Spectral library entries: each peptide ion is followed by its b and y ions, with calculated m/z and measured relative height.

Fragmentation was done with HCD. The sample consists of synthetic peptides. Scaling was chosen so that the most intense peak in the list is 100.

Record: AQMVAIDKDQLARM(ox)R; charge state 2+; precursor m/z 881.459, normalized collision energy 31
175.119 / 17 [y1]
200.103 / 36 [b2]
322.154 / 4 [y2]
331.143 / 37 [b3]
430.212 / 17 [b4]
501.249 / 22 [b5]
517.282 / 100 [y8(2+)]
574.796 / 5 [y9(2+)]
614.333 / 11 [b6]
666.856 / 3 [y11(2+)]
716.390 / 5 [y12(2+)]
720.885 / 3 [b13(2+)]
729.360 / 12 [b7]
781.911 / 9 [y13(2+)]
790.435 / 36 [y6]
845.940 / 3 [y14(2+)]
905.462 / 5 [y7]
972.482 / 57 [b9]
1033.557 / 10 [y8]
1148.584 / 5 [y9]
1332.705 / 4 [y11]
1440.763 / 4 [b13]

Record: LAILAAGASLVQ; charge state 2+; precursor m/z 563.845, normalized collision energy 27
147.076 / 100 [y1]
185.128 / 11 [b2]
246.145 / 33 [y2]
298.213 / 21 [b3]
359.229 / 2 [y3]
411.297 / 5 [b4]
446.261 / 5 [y4]
482.334 / 8 [b5]
517.298 / 1 [y5]
553.371 / 8 [b6]
574.320 / 7 [y6]
610.392 / 6 [b7]
645.357 / 8 [y7]
681.429 / 14 [b8]
716.394 / 5 [y8]
768.461 / 11 [b9]
829.478 / 3 [y9]
881.545 / 4 [b10]
980.614 / 4 [b11]

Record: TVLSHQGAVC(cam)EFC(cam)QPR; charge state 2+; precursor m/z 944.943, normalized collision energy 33
175.119 / 10 [y1]
201.123 / 28 [b2]
272.172 / 20 [y2]
314.207 / 6 [b3]
400.230 / 7 [y3]
401.239 / 5 [b4]
538.298 / 10 [b5]
560.261 / 6 [y4]
612.268 / 5 [y10(2+)]
666.357 / 21 [b6]
676.298 / 6 [y11(2+)]
707.329 / 13 [y5]
723.378 / 5 [b7]
744.827 / 40 [y12(2+)]
745.332 / 17 [b13(2+)]
788.343 / 31 [y13(2+)]
794.416 / 7 [b8]
836.372 / 15 [y6]
844.885 / 26 [y14(2+)]
893.484 / 4 [b9]
894.419 / 6 [y15(2+)]
996.403 / 27 [y7]
1095.471 / 22 [y8]
1166.508 / 14 [y9]
1182.557 / 5 [b11]
1223.530 / 100 [y10]
1351.588 / 55 [y11]
1488.647 / 17 [y12]
1489.656 / 10 [b13]
1575.679 / 14 [y13]
1617.715 / 5 [b14]
1688.763 / 4 [y14]

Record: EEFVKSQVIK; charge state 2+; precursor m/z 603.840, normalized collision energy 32
147.113 / 60 [y1]
259.092 / 74 [b2]
260.197 / 37 [y2]
351.729 / 9 [y6(2+)]
359.265 / 8 [y3]
401.263 / 9 [y7(2+)]
406.161 / 37 [b3]
474.245 / 1 [b8(2+)]
474.797 / 52 [y8(2+)]
487.324 / 6 [y4]
505.229 / 8 [b4]
539.319 / 20 [y9(2+)]
574.356 / 63 [y5]
633.324 / 2 [b5]
702.451 / 100 [y6]
720.356 / 6 [b6]
801.519 / 52 [y7]
848.415 / 15 [b7]
947.483 / 24 [b8]
948.588 / 42 [y8]
1060.567 / 5 [b9]
1077.630 / 2 [y9]

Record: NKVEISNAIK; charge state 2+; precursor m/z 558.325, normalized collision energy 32
147.113 / 21 [y1]
243.145 / 44 [b2]
260.197 / 10 [y2]
331.234 / 7 [y3]
342.214 / 42 [b3]
393.211 / 1 [b7(2+)]
428.730 / 3 [b8(2+)]
445.277 / 6 [y4]
471.256 / 7 [b4]
485.272 / 1 [b9(2+)]
501.303 / 20 [y9(2+)]
532.309 / 26 [y5]
584.340 / 4 [b5]
645.393 / 24 [y6]
671.372 / 2 [b6]
774.436 / 86 [y7]
785.415 / 4 [b7]
856.452 / 13 [b8]
873.504 / 100 [y8]
969.536 / 3 [b9]

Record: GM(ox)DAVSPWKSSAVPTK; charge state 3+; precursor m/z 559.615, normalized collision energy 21
205.064 / 18 [b2]
320.091 / 8 [b3]
345.213 / 3 [y3]
391.128 / 7 [b4]
444.282 / 2 [y4]
490.197 / 5 [b5]
515.319 / 3 [y5]
550.809 / 11 [y10(2+)]
594.325 / 25 [y11(2+)]
602.351 / 2 [y6]
617.282 / 1 [b12(2+)]
643.859 / 23 [y12(2+)]
679.377 / 20 [y13(2+)]
689.383 / 5 [y7]
736.891 / 100 [y14(2+)]
860.361 / 2 [b8]

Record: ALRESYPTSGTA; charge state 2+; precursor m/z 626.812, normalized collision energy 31
191.103 / 25 [y2]
248.124 / 6 [y3]
335.156 / 5 [y4]
341.230 / 3 [b3]
409.214 / 8 [b7(2+)]
459.738 / 6 [b8(2+)]
470.272 / 2 [b4]
531.764 / 6 [b10(2+)]
533.257 / 34 [y6]
557.304 / 9 [b5]
582.288 / 13 [b11(2+)]
696.320 / 3 [y7]
720.367 / 100 [b6]
817.420 / 2 [b7]
918.468 / 42 [b8]
1005.500 / 27 [b9]
1062.521 / 33 [b10]

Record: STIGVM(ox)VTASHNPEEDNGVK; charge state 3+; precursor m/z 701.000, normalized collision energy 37
147.113 / 29 [y1]
189.087 / 42 [b2]
246.181 / 7 [y2]
303.203 / 8 [y3]
359.193 / 13 [b4]
417.246 / 36 [y4]
444.209 / 5 [y8(2+)]
532.273 / 16 [y5]
569.760 / 8 [y10(2+)]
613.276 / 7 [y11(2+)]
648.794 / 5 [y12(2+)]
661.315 / 18 [y6]
699.318 / 18 [y13(2+)]
748.852 / 10 [y14(2+)]
822.370 / 7 [y15(2+)]
887.411 / 100 [y8]
900.415 / 10 [y17(2+)]
1001.453 / 31 [y9]
1138.512 / 18 [y10]
1225.544 / 19 [y11]
1296.582 / 14 [y12]
1397.629 / 14 [y13]
1496.698 / 5 [y14]

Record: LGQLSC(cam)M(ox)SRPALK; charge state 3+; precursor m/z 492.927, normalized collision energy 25
147.113 / 3 [y1]
171.113 / 11 [b2]
299.171 / 19 [b3]
409.731 / 2 [y7(2+)]
412.255 / 3 [b4]
428.287 / 3 [y4]
489.747 / 10 [y8(2+)]
533.263 / 53 [y9(2+)]
589.805 / 65 [y10(2+)]
609.292 / 1 [b11(2+)]
653.834 / 27 [y11(2+)]
665.834 / 1 [b12(2+)]
671.420 / 1 [y6]
682.345 / 100 [y12(2+)]
1065.518 / 2 [y9]

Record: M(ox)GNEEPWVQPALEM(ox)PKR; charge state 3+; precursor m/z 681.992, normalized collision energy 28
175.119 / 5 [y1]
205.064 / 15 [b2]
319.107 / 10 [b3]
395.218 / 4 [y6(2+)]
400.267 / 7 [y3]
430.737 / 2 [y7(2+)]
448.150 / 11 [b4]
479.263 / 52 [y8(2+)]
543.292 / 5 [y9(2+)]
547.302 / 6 [y4]
577.192 / 26 [b5]
592.826 / 3 [y10(2+)]
674.245 / 7 [b6]
676.345 / 14 [y5]
685.866 / 4 [y11(2+)]
734.392 / 50 [y12(2+)]
789.429 / 11 [y6]
798.914 / 6 [y13(2+)]
860.324 / 28 [b7]
860.466 / 6 [y7]
863.435 / 4 [y14(2+)]
920.457 / 3 [y15(2+)]
948.967 / 3 [y16(2+)]
957.519 / 100 [y8]
959.393 / 9 [b8]
1085.577 / 17 [y9]
1184.646 / 6 [y10]

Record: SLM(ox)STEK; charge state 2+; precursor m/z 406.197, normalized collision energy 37
147.113 / 76 [y1]
201.123 / 48 [b2]
276.155 / 52 [y2]
348.159 / 7 [b3]
377.203 / 59 [y3]
464.235 / 87 [y4]
611.271 / 100 [y5]
724.355 / 2 [y6]

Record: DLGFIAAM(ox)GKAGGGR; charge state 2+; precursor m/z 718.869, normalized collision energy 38
175.119 / 7 [y1]
229.118 / 56 [b2]
232.140 / 2 [y2]
286.140 / 100 [b3]
289.162 / 3 [y3]
346.183 / 18 [y4]
375.190 / 4 [y8(2+)]
410.708 / 6 [y9(2+)]
417.220 / 24 [y5]
433.208 / 27 [b4]
446.227 / 9 [y10(2+)]
502.769 / 7 [y11(2+)]
545.315 / 8 [y6]
546.292 / 4 [b5]
602.337 / 37 [y7]
604.814 / 2 [y13(2+)]
617.329 / 1 [b6]
749.372 / 10 [y8]
820.409 / 19 [y9]
891.447 / 34 [y10]
1004.531 / 11 [y11]
1208.620 / 3 [y13]

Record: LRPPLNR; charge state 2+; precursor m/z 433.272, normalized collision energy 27
175.119 / 13 [y1]
270.192 / 35 [b2]
298.679 / 25 [y5(2+)]
376.730 / 3 [y6(2+)]
499.299 / 5 [y4]
577.382 / 5 [b5]
596.352 / 100 [y5]
691.425 / 13 [b6]

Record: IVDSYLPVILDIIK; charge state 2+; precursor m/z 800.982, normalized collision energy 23
147.113 / 2 [y1]
213.160 / 32 [b2]
260.197 / 2 [y2]
328.187 / 16 [b3]
373.281 / 2 [y3]
415.219 / 10 [b4]
455.802 / 2 [y8(2+)]
488.308 / 5 [y4]
512.344 / 1 [y9(2+)]
578.282 / 28 [b5]
601.392 / 5 [y5]
691.366 / 23 [b6]
714.476 / 3 [y6]
744.440 / 1 [y13(2+)]
813.544 / 2 [y7]
887.487 / 1 [b8]
910.597 / 100 [y8]
1023.681 / 31 [y9]
1186.745 / 9 [y10]
1273.777 / 8 [y11]
1388.804 / 29 [y12]
1487.872 / 1 [y13]